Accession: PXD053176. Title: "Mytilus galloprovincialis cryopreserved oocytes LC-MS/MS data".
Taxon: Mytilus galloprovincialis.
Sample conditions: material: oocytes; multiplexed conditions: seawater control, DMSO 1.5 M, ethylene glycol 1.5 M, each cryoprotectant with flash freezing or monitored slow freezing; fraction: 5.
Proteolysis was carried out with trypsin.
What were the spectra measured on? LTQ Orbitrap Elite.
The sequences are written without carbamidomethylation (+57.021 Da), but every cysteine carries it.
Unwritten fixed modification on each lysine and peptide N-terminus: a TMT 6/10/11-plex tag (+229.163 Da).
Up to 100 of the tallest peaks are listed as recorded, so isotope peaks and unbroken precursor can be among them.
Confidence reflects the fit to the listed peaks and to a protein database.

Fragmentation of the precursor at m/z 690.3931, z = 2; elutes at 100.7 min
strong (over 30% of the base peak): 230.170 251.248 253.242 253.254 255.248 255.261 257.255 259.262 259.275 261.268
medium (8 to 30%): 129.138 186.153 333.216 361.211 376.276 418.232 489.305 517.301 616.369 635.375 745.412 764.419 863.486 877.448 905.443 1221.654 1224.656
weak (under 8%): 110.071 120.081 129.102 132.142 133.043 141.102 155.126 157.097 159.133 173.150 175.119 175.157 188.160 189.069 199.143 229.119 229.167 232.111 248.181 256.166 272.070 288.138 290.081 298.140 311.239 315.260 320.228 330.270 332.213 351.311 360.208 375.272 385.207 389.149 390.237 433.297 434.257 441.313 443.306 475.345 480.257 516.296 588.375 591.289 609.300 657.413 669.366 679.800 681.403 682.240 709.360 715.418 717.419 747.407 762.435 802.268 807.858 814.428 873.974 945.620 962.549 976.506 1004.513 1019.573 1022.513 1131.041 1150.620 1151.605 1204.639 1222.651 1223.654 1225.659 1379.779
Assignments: 230.170 is tag ion | 517.301 is b_3 | 418.232 is b_2 | 489.305 is a_3 | 745.412 is b_5 | 129.138 is reporter | 376.276 is y_1 | 616.369 is b_4 | 361.211 is b_1 | 635.375 is y_3 | 333.216 is a_1 | 905.443 is b_6 | 764.419 is y_4 | 863.486 is y_5 | 877.448 is a_6 | 1019.573 is y_7 | 1379.779 is precursor | 475.345 is y_2 | 717.419 is a_5 | 588.375 is a_4 | 390.237 is a_2 | 1004.513 is b_7 | 389.149 is VEC internal | 133.043 is imm C(cam) | 962.549 is y_6 | 385.207 is GVVE internal | 256.166 is GVV internal
Candidate sequences:
* MGVVECVK: 0.99
Mods: only the fixed ones
Molecular formula: C54[13C]8H108N12[15N]2O16S2
Monoisotopic mass: 1378.7718 Da
Organism: Mytilus galloprovincialis
Observed mass: 1378.772 Da